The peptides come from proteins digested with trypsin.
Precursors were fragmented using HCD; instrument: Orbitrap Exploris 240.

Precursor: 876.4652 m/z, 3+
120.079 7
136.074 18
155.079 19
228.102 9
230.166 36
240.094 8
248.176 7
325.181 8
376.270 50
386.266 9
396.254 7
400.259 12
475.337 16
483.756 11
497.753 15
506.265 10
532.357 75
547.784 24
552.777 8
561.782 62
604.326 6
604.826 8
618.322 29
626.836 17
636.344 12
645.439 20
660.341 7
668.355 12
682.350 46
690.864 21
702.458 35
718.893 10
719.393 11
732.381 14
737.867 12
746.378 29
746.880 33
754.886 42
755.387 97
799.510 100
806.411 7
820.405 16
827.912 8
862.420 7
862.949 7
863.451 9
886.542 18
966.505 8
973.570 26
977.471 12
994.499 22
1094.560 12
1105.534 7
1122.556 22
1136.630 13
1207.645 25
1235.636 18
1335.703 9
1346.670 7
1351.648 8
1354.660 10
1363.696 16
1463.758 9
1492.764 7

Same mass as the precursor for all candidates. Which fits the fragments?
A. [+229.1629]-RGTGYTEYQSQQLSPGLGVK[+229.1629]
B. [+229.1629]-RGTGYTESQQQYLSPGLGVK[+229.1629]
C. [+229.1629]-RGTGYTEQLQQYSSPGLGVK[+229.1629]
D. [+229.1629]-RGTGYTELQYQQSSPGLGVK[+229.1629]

Candidate C.

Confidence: 0.99
What each peak is: imm. Y 136.074; PG internal 155.079; whole tag 230.166; PGLG internal 325.181; y(1) 376.270; b(1) 386.266; y(6)++ 400.259; y(2) 475.337; b(7)++ 497.753; y(3) 532.357; b(8)-H2O++ 552.777; b(8)++ 561.782; b(9)++ 618.322; y(4) 645.439; b(10)++ 682.350; y(5) 702.458; b(11)-NH3++ 737.867; b(11)++ 746.378; b(11)++ isotope 746.880; y(6) 799.510; b(12)++ 827.912; b(13)-H2O++ 862.420; y(7) 886.542; a(7) 966.505; y(8) 973.570; b(7)-NH3 977.471; b(7) 994.499; a(8) 1094.560; b(8)-NH3 1105.534; b(8) 1122.556; y(9) 1136.630; a(9) 1207.645; b(9) 1235.636; a(10) 1335.703; b(10)-NH3 1346.670; b(10) 1363.696